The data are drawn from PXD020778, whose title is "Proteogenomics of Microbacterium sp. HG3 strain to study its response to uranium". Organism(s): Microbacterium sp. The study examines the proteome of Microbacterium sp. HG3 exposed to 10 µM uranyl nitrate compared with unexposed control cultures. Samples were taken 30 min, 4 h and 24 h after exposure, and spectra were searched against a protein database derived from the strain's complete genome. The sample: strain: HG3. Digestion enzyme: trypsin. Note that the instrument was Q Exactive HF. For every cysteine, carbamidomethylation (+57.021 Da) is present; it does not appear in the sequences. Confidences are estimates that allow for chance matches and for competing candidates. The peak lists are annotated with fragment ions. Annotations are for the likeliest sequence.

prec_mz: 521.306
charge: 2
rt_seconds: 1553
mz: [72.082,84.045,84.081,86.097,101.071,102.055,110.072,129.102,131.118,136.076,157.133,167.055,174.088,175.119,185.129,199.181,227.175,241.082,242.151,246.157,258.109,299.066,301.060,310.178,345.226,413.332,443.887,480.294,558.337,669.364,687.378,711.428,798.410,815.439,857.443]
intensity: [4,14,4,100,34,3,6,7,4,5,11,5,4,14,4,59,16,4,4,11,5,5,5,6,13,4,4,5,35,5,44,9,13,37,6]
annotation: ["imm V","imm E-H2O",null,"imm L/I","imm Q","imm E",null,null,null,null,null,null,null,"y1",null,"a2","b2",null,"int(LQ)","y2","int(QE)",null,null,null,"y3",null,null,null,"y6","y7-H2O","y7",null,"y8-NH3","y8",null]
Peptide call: LLQEGGVVAR (almost certain)
Modifications: none
Formula: C45H80N14O14
Calculated monoisotopic mass: 1040.5978 Da
Share of listed intensity explained: 81%
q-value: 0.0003
Measured neutral mass: 1040.597 Da